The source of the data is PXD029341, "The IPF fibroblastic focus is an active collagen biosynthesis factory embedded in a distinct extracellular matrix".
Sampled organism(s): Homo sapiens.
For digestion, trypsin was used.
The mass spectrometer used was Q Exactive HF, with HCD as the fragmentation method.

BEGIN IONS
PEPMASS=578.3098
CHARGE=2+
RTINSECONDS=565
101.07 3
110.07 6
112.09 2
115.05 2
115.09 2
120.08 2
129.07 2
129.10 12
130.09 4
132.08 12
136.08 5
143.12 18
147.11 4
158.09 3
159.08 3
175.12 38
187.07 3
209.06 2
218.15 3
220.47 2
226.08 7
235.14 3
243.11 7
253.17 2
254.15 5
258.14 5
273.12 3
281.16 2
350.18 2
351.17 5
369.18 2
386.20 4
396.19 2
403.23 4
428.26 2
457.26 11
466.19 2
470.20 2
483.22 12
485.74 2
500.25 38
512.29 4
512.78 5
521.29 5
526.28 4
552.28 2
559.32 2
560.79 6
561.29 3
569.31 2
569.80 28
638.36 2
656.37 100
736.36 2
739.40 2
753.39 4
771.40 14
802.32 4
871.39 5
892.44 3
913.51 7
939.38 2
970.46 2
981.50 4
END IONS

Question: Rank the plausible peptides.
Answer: NQK[Methyl]DPGVLDR, very likely

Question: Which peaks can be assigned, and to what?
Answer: 656.37 (y6), 175.12 (y1), 500.25 (b4), 569.80 (precursor-NH3^2), 771.40 (y7), 483.22 (b4-NH3), 457.26 (y8^2), 913.51 (y8), 243.11 (b2), 226.08 (b2-NH3), 512.78 (y9-NH3^2), 258.14 (int. K[Methyl]D), 254.15 (int. PGV), 521.29 (y9^2), 753.39 (b7), 386.20 (y7^2), 981.50 (b9), 403.23 (y3), 512.29 (y9-H2O^2), 158.09 (y1-NH3), 273.12 (y2-NH3), 101.07 (Imm-Q), 112.09 (Imm-R-NH3), 369.18 (int. DPGV), 638.36 (y6-H2O), 559.32 (y5), 736.36 (b7-NH3)

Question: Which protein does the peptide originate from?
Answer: Protein S100-A11 (S100A11, P31949), residues 53 to 62.

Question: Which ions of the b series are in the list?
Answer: b2, b4, b7 and b9.

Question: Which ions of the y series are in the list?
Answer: y1, y3, y5, y6, y7, y8 and y9.